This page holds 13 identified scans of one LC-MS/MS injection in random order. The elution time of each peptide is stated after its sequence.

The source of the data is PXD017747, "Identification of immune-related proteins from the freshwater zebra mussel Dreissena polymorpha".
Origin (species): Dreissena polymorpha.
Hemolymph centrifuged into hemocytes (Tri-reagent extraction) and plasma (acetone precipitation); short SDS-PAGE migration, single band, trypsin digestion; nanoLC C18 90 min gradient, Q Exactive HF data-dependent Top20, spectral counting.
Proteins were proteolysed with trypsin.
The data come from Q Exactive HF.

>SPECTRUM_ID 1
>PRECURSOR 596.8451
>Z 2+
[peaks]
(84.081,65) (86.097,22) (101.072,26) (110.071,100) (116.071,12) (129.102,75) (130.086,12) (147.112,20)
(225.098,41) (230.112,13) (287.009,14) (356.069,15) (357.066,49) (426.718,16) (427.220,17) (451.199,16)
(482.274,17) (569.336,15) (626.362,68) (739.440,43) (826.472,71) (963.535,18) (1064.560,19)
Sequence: KTHSIGPISPR
Confidence in the match: 0.99
Other possibilities: none close
What each peak is:
  110.07 imm H
  826.47 y8+
  626.36 y6+
  84.08 imm K-NH3
  739.44 y7+
  225.10 HS internal
  86.10 imm L/I
  1064.56 y10+
  963.54 y9+
  482.27 y9++
  569.34 y5+
RT: 20.9 min

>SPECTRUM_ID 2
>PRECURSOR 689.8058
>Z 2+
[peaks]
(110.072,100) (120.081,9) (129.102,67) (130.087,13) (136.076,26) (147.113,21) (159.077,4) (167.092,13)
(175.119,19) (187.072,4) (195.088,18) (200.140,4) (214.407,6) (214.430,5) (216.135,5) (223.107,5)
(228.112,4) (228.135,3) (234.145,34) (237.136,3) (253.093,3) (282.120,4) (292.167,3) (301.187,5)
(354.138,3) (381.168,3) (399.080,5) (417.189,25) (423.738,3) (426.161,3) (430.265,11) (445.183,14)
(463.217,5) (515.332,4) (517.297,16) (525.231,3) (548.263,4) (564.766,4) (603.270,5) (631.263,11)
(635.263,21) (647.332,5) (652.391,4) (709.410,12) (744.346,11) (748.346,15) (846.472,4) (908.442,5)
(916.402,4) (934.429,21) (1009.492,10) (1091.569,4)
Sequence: YSGHWLGDNDSK
Confidence in the match: 0.99
Other possibilities: none close
What each peak is:
  110.07 imm H
  129.10 y1-H2O+
  234.15 y2+
  136.08 imm Y
  417.19 a4+
  934.43 y8+
  147.11 y1+
  635.26 y6+
  195.09 GH internal
  748.35 y7+
  445.18 b4+
  167.09 GH-CO internal
  130.09 y1-NH3+
  631.26 b5+
  744.35 b6+
  463.22 y4+
  603.27 a5+
  216.14 y2-H2O+
  223.11 a2+
  282.12 SGH internal
  916.40 b8+
  381.17 GHW internal
RT: 33.6 min

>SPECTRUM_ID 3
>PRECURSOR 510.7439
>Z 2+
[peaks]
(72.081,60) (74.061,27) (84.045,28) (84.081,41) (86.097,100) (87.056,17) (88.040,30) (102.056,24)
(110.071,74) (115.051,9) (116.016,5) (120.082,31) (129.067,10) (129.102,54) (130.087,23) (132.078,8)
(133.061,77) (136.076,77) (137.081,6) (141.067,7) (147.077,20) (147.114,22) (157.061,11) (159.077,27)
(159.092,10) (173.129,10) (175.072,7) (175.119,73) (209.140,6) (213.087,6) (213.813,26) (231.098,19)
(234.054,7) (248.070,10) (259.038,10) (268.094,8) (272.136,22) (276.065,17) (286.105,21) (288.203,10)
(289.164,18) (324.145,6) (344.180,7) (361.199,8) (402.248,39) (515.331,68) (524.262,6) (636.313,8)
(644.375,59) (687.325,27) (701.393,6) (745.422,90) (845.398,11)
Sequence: DC[Carbamidomethyl]TELLNR
Confidence in the match: 0.99
Other possibilities: none close
What each peak is:
  86.10 imm L/I
  745.42 y6+
  175.12 y1+
  515.33 y4+
  644.38 y5+
  402.25 y3+
  88.04 a1+
  84.05 imm E-H2O
  74.06 imm T
  102.06 imm E
  272.14 y2-NH3+
  289.16 y2+
  276.07 b2+
  87.06 imm N
  248.07 a2+
  344.18 TEL internal
RT: 42.6 min

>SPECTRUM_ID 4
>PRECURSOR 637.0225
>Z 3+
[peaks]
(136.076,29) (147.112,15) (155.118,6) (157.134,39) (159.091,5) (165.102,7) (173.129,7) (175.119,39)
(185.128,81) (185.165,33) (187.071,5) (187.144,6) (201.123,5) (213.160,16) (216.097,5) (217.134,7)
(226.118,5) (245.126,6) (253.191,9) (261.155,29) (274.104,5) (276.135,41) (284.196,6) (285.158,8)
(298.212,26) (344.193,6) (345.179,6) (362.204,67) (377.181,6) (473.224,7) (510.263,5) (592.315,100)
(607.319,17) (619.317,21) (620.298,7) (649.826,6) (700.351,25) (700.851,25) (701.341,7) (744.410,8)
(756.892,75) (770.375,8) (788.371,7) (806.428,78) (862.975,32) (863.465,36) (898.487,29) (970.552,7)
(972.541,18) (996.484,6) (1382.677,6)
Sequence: IAIVITDGLSRYPAYTR
Confidence in the match: 0.99
Other possibilities: none close
What each peak is:
  592.32 y10++
  185.13 b2+
  806.43 y14++
  756.89 y13++
  157.13 a2+
  175.12 y1+
  185.17 IV-CO internal
  862.98 y15++
  136.08 imm Y
  898.49 y16++
  298.21 b3+
  700.85 y12++ M+1
  700.35 y12++
  607.32 y5+
  213.16 IV internal
  770.38 y6+
  173.13 LS-CO internal
  1382.68 y12-NH3+
  649.83 y11++
  996.48 y8-NH3+
  284.20 AIV internal
  377.18 y6-NH3++
  201.12 LS internal
  274.10 TDG internal
  510.26 y4+
RT: 68.1 min

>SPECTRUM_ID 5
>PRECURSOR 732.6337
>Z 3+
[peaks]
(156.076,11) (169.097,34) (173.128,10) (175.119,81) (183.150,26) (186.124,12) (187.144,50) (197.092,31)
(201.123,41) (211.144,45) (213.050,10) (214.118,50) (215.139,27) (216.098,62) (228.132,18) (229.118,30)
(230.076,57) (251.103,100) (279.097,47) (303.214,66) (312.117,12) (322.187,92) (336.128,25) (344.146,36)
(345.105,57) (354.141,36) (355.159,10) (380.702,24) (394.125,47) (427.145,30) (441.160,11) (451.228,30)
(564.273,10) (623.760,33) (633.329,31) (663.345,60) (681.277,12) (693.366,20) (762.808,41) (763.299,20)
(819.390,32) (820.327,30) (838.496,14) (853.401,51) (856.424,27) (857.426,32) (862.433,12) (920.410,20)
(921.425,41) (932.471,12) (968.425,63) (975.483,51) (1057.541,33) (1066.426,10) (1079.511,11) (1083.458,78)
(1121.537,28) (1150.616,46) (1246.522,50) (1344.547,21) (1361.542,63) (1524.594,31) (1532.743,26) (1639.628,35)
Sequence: VNDDIDYDYDDC[Carbamidomethyl]NKEFR
Confidence in the match: 0.99
Other possibilities: none close
What each peak is:
  322.19 y2+
  175.12 y1+
  1083.46 y8+
  968.43 y7+
  1361.54 y10+
  345.11 NDD internal
  853.40 y6+
  1246.52 y9+
  214.12 b2+
  394.13 DYD internal
  762.81 y11++
  344.15 DDI internal
  1639.63 y12+
  623.76 y9++
  197.09 b2-NH3+
  1524.59 y11+
  820.33 y12++
  427.15 b4-NH3+
  451.23 y3+
  693.37 y5+
  312.12 b3-NH3+
  681.28 y10++
  186.12 a2+
  1066.43 y8-NH3+
Likely also present: TDHPLVPISC[Carbamidomethyl]VNEVTNDKR, charge 3, m/z 732.04; its peaks: y2+ 303.21, b3+ 354.14, b5+ 564.27, y5+ 633.33, b6+ 663.35, y8+ 975.48
RT: 50.2 min

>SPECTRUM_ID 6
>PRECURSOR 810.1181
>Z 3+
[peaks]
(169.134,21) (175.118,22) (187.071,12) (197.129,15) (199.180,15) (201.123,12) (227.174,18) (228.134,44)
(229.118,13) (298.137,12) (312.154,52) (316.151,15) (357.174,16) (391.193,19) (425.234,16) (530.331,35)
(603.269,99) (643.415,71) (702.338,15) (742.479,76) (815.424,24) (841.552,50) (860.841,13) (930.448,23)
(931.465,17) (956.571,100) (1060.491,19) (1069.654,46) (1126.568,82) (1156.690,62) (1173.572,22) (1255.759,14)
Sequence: LNEIM[Oxidation]EKGELVSLDVVLELIR
Confidence in the match: 0.99
Other possibilities: none close
What each peak is:
  956.57 y8+
  742.48 y6+
  643.42 y5+
  1156.69 y10+
  841.55 y7+
  1069.65 y9+
  228.13 b2+
  530.33 y4+
  175.12 y1+
  1173.57 b10+
  1060.49 b9+
  227.17 LI internal
  931.47 b8+
  357.17 b3+
  199.18 LI-CO internal
  316.15 SLD internal
  1255.76 y11+
  229.12 LD internal
  201.12 SL internal
  298.14 SLD-H2O internal
  187.07 GE internal
RT: 89.8 min

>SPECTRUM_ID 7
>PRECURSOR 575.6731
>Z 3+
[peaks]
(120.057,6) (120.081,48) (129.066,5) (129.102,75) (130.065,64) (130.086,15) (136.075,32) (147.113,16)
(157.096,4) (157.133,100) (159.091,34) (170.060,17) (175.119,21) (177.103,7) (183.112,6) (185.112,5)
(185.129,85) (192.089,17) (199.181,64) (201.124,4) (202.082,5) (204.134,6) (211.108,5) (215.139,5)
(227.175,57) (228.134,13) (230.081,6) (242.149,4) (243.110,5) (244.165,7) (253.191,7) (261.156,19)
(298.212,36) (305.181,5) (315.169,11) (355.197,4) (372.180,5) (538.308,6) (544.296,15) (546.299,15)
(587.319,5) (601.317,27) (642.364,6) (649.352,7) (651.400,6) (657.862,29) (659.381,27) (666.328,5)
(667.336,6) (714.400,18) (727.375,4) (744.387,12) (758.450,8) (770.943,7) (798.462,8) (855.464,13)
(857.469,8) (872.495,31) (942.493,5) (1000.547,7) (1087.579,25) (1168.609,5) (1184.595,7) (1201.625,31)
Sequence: ALLLLNSQNVLRENK
Confidence in the match: 0.99
Other possibilities: none close
What each peak is:
  157.13 a2+
  185.13 b2+
  129.10 y1-H2O+
  199.18 LL-CO internal
  227.18 LL internal
  298.21 b3+
  872.50 y7+
  1201.63 y10+
  657.86 y11++
  659.38 y5+
  601.32 y10++
  1087.58 y9+
  261.16 y2+
  714.40 y12++
  147.11 y1+
  546.30 y4+
  544.30 y9++
  130.09 y1-NH3+
  855.46 y7-NH3+
  228.13 LN internal
  758.45 y6+
  1000.55 y8+
  770.94 y13++
  1184.60 y10-NH3+
  202.08 NS internal
  243.11 QN internal
RT: 63.4 min

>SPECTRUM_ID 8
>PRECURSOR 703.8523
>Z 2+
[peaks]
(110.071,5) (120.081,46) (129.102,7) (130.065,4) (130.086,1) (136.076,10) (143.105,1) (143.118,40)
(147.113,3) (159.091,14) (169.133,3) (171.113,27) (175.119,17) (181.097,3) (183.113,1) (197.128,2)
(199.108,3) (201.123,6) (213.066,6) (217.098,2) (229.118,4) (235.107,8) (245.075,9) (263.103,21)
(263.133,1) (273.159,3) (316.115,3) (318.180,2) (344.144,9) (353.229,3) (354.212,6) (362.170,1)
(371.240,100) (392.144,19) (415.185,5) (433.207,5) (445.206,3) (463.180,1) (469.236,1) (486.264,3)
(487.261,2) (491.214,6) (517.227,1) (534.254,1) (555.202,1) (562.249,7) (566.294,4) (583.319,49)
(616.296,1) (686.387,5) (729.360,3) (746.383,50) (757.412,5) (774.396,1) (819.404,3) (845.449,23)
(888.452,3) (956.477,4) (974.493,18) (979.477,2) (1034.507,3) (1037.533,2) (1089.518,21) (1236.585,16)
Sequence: AVFDEVYPDPVR
Confidence in the match: 0.99
Other possibilities: none close
What each peak is:
  371.24 y3+
  746.38 y6+
  583.32 y5+
  120.08 imm F
  143.12 a2+
  171.11 b2+
  845.45 y7+
  263.10 FD internal
  1089.52 y9+
  392.14 FDE internal
  974.49 y8+
  175.12 y1+
  1236.59 y10+
  136.08 imm Y
  245.08 DE internal
  344.14 DEV internal
  235.11 FD-CO internal
  562.25 b5+
  201.12 EV-CO internal
  354.21 y3-NH3+
  491.21 VFDE internal
  433.21 b4+
  229.12 EV internal
  566.29 y5-NH3+
  956.48 y8-H2O+
  486.26 y4+
  729.36 y6-NH3+
  353.23 y3-H2O+
  169.13 PV-CO internal
  197.13 PV internal
  318.18 b3+
  534.25 a5+
  469.24 y4-NH3+
  362.17 VFD internal
RT: 67.9 min

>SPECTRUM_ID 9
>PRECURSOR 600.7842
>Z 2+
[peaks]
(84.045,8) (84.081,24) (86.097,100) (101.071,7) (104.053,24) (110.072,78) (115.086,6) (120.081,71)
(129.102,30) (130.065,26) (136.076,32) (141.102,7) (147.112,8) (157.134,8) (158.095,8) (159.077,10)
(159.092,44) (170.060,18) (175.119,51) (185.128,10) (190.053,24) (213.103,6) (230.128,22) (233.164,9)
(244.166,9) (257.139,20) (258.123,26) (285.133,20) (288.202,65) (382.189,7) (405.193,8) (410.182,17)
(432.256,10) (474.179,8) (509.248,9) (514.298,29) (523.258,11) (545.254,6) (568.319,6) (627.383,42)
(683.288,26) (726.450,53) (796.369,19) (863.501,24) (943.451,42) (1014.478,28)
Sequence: WAFLC[Carbamidomethyl]AYNR
Confidence in the match: 0.99
Other possibilities: none close
What each peak is:
  86.10 imm L/I
  120.08 imm F
  175.12 y1+
  159.09 imm W
  943.45 y7+
  136.08 imm Y
  1014.48 y8+
  258.12 b2+
  683.29 y5+
  230.13 a2+
  796.37 y6+
  523.26 y4+
  405.19 b3+
  158.10 y1-NH3+
RT: 72.3 min

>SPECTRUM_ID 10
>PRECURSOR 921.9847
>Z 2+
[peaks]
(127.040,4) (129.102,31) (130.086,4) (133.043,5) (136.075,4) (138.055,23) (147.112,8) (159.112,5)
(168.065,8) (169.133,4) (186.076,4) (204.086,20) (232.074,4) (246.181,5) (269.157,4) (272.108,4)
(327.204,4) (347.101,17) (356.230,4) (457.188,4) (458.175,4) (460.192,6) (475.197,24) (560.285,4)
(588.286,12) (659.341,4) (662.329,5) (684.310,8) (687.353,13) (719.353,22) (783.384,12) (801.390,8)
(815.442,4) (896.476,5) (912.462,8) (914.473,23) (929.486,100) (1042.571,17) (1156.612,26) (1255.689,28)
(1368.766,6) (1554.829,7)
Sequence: KC[Carbamidomethyl]ADIVNLPLGC[Carbamidomethyl]QQVK
Confidence in the match: 0.99
Other possibilities: none close
What each peak is:
  929.49 y8+
  129.10 y1-H2O+
  1255.69 y11+
  1156.61 y10+
  475.20 b4+
  914.47 b8+
  719.35 y6+
  1042.57 y9+
  347.10 C[Carbamidomethyl]AD internal
  687.35 b6+
  783.38 b7-H2O+
  588.29 b5+
  147.11 y1+
  801.39 b7+
  912.46 y8-NH3+
  684.31 PLGC[Carbamidomethyl]QQ internal
  1554.83 y14+
  1368.77 y12+
  246.18 y2+
  133.04 imm C(cam)
  896.48 b8-H2O+
  662.33 y5+
  560.29 a5+
  327.20 IVN internal
  457.19 b4-H2O+
  458.18 b4-NH3+
  272.11 b2-NH3+
  356.23 y3-H2O+
  232.07 C[Carbamidomethyl]A internal
  130.09 y1-NH3+
RT: 55.3 min

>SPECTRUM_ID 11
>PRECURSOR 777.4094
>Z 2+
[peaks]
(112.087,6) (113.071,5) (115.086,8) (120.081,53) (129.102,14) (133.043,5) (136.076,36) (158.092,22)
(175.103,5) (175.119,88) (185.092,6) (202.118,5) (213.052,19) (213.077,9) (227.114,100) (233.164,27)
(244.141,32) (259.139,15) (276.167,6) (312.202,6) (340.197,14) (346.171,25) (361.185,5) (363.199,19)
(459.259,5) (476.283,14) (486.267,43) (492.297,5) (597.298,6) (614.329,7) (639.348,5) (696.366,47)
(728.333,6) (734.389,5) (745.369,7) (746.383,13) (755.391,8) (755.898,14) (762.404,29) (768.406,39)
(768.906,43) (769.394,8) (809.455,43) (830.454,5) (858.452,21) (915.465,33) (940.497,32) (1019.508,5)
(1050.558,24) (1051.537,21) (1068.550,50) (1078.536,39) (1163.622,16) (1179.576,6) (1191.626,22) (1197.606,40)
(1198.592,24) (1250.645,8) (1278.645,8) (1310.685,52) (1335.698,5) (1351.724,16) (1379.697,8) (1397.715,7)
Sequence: SRIEQMLGYLSTR
Confidence in the match: 0.99
Other possibilities: none close
What each peak is:
  227.11 b2-NH3+
  175.12 y1+
  1310.69 y11+
  1068.55 y9+
  696.37 y6+
  809.46 y7+
  768.91 prec-NH3++
  486.27 b4+
  1197.61 y10+
  768.41 prec-H2O++
  1078.54 b9+
  136.08 imm Y
  915.47 b8+
  940.50 y8+
  244.14 b2+
  346.17 y3-NH3+
  1050.56 y9-H2O+
  158.09 y1-NH3+
  1191.63 b10+
  858.45 b7+
  1051.54 y9-NH3+
  363.20 y3+
  1163.62 a10+
  259.14 y2-NH3+
  476.28 y4+
  340.20 b3-NH3+
  1278.65 b11+
  1379.70 b12+
  745.37 b6+
  614.33 b5+
  276.17 y2+
  1179.58 y10-H2O+
  112.09 imm R-NH3
  728.33 b6-NH3+
  597.30 b5-NH3+
  459.26 y4-NH3+
  639.35 y5+
  830.45 a7+
RT: 70.5 min

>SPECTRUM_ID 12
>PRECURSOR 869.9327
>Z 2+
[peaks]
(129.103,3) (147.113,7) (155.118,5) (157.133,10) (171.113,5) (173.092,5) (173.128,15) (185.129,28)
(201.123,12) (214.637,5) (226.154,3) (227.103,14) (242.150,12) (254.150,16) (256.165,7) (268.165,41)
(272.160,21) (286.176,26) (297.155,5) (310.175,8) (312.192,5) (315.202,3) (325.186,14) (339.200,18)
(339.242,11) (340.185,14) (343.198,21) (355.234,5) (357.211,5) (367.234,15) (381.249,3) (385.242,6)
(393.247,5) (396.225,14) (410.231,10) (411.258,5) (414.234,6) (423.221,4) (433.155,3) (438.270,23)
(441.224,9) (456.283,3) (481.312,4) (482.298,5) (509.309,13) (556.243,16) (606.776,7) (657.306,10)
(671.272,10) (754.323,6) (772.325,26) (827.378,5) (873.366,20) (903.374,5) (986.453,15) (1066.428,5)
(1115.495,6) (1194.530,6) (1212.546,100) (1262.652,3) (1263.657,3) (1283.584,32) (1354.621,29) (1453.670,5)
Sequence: LATVAAPELTTDDMYK
Confidence in the match: 0.99
Other possibilities: none close
What each peak is:
  1212.55 y10+
  268.17 b3-H2O+
  1283.58 y11+
  1354.62 y12+
  185.13 b2+
  772.33 y6+
  286.18 b3+
  438.27 b5-H2O+
  343.20 ATVA internal
  272.16 ATV internal
  873.37 y7+
  556.24 y4+
  254.15 ATV-H2O internal
  986.45 y8+
  173.13 TV-CO internal
  367.23 b4-H2O+
  227.10 PE internal
  340.19 PEL internal
  509.31 b6-H2O+
  242.15 VAA internal
  201.12 TV internal
  657.31 PELTTD internal
  671.27 y5+
  157.13 a2+
  310.18 y2+
  147.11 y1+
  606.78 y10++
  1115.50 y9+
  385.24 b4+
  1194.53 y10-H2O+
  173.09 AT internal
  171.11 VA internal
  129.10 y1-H2O+
  433.16 TTDD internal
  456.28 b5+
RT: 66.3 min

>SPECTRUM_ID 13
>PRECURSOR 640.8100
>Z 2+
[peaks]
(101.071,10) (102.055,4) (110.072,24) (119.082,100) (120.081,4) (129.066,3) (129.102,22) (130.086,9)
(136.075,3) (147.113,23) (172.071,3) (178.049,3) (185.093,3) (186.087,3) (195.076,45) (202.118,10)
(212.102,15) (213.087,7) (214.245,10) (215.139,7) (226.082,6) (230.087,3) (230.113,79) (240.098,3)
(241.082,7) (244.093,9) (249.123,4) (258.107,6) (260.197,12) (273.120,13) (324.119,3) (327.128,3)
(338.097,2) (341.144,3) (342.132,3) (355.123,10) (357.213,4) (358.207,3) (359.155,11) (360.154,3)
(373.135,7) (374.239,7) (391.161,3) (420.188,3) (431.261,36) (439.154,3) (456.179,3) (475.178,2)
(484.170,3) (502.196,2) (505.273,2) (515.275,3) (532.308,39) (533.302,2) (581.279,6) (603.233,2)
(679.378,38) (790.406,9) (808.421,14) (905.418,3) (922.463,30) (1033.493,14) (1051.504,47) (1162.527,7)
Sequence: TQENEFTGNIK
Confidence in the match: 0.99
Other possibilities: none close
What each peak is:
  230.11 b2+
  1051.50 y9+
  532.31 y5+
  679.38 y6+
  431.26 y4+
  922.46 y8+
  147.11 y1+
  129.10 y1-H2O+
  212.10 b2-H2O+
  1033.49 y9-H2O+
  808.42 y7+
  273.12 TGN internal
  260.20 y2+
  359.16 b3+
  101.07 imm Q
  355.12 ENE-H2O internal
  202.12 a2+
  130.09 y1-NH3+
  244.09 EN internal
  790.41 y7-H2O+
  374.24 y3+
  213.09 b2-NH3+
  1162.53 y10-NH3+
  373.14 ENE internal
  226.08 EN-H2O internal
  581.28 y10-H2O++
  258.11 QE internal
  249.12 FT internal
  357.21 y3-NH3+
  120.08 imm F
  102.06 imm E
  420.19 FTGN internal
  172.07 GN internal
  240.10 QE-H2O internal
  342.13 b3-NH3+
  391.16 NEF internal
  341.14 b3-H2O+
RT: 37.9 min